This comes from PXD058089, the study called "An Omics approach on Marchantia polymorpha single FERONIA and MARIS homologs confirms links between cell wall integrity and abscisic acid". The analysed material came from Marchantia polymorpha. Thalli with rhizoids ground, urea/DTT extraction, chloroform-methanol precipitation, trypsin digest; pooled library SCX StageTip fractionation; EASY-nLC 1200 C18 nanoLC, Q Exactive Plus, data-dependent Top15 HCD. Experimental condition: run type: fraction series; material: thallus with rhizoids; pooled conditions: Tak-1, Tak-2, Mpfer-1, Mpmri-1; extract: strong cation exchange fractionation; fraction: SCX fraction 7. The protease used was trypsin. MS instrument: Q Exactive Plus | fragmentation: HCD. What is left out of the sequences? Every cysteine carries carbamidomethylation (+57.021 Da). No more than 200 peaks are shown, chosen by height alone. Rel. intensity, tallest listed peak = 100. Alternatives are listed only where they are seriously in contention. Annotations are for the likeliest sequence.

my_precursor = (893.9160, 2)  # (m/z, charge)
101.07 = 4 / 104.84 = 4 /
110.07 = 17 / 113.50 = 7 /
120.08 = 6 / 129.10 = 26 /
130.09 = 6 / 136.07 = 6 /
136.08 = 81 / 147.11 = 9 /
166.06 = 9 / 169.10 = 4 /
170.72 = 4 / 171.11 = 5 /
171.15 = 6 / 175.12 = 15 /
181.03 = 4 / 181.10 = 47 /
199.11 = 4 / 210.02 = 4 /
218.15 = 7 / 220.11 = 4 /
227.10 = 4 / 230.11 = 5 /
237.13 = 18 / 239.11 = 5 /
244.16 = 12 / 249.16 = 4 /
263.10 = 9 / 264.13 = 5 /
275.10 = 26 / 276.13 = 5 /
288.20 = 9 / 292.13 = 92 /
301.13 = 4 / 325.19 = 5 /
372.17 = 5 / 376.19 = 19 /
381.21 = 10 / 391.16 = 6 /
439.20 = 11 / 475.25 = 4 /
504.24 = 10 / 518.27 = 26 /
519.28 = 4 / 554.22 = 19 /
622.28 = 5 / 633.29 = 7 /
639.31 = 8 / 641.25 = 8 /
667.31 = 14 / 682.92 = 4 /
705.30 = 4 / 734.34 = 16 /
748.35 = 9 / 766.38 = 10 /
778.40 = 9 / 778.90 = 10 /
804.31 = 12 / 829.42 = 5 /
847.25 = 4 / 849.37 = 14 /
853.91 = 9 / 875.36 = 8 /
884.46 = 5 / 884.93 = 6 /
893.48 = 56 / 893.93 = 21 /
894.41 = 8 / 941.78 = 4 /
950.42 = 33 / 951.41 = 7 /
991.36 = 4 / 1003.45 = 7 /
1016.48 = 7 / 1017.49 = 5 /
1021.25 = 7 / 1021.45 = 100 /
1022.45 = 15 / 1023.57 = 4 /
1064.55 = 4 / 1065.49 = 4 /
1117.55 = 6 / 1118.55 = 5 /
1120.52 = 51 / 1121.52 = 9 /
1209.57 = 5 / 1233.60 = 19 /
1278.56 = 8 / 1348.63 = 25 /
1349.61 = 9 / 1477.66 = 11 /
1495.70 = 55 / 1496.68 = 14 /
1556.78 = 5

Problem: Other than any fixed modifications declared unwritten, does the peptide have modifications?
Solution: No reportable modification.

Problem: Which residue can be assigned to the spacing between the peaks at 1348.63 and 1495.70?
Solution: The gap equals 147.07 and corresponds to phenylalanine (F), which has a residue mass of 147.07.

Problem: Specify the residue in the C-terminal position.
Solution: Lysine, symbol K.

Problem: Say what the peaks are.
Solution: 147.11: y(1) +K | 218.15: y(2) +A | 381.21: y(3) +Y | 518.27: y(4) +H | 633.29: y(5) +D | 734.34: y(6) +T | 849.37: y(7) +D | 950.42: y(8) +T | 1021.45: y(9) +A | 1120.52: y(10) +V | 1233.60: y(11) +L | 1348.63: y(12) +D | 1495.70: y(13) +F | 748.35: y(13)²⁺ | 292.13: b(2) +YQ | 439.20: b(3) +F | 554.22: b(4) +D | 667.31: b(5) +L | 766.38: b(6) +V | 129.10: y(1)-H2O | 130.09: y(1)-NH3 | 1003.45: y(9)-H2O | 275.10: b(2)-NH3 | 264.13: a(2) | 171.11: internal-VA | 263.10: internal-FD | 276.13: internal-QF | 301.13: internal-HY | 372.17: internal-HYA | 376.19: internal-FDL | 391.16: internal-QFD | 475.25: internal-FDLV | 504.24: internal-QFDL | 101.07: Q immonium | 110.07: H immonium | 120.08: F immonium | 136.08: Y immonium | 519.28: y(4)+i | 1022.45: y(9)+i | 1121.52: y(10)+i

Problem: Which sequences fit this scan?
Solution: YQFDLVATDTDHYAK
Confidence: 99%

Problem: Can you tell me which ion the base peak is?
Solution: The ion observed at m/z 1021.45 is y(9). It represents the last 9 residues (ATDTDHYAK), charge 1+.

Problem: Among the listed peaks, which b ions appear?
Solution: b2, b3, b4, b5 and b6.

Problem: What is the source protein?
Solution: non-reducing end alpha-L-arabinofuranosidase (AXG93_392s1050, A0A176WQ59), residues 227 to 241.